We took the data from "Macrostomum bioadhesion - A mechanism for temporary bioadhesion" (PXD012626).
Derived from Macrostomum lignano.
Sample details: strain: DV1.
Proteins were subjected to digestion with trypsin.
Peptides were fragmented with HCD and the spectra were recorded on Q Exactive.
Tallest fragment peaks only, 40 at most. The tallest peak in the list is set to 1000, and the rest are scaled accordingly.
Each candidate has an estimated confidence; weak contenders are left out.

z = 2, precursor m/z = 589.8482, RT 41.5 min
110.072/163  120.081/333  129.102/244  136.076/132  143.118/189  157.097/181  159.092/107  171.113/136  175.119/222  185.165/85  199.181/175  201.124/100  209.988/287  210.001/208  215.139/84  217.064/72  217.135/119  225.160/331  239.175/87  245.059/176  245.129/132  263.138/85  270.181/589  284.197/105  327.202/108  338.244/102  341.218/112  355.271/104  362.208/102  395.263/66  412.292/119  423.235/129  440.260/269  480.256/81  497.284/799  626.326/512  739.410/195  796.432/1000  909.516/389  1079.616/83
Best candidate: VGLLGLEGPPAR, confident
PTMs: none; Mass error: -0.1 ppm; Explained intensity: 62%; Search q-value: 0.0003; Observed mass: 1177.682 Da; Order not shown by the fragments: P9-A11
Assignments: y1 +R = 175.119, y4 +PPA = 440.260, y5 +G = 497.284, y6 +E = 626.326, y7 +L = 739.410, y8 +G = 796.432, y9 +L = 909.516, y11 +GL = 1079.616, b2 +VG = 157.097, b3 +L = 270.181, y4-NH3 = 423.235, y5-NH3 = 480.256, a2 = 129.102, internal-GL-CO = 143.118, internal-GL = 171.113, internal-GLL = 284.197, internal-GLLG = 341.218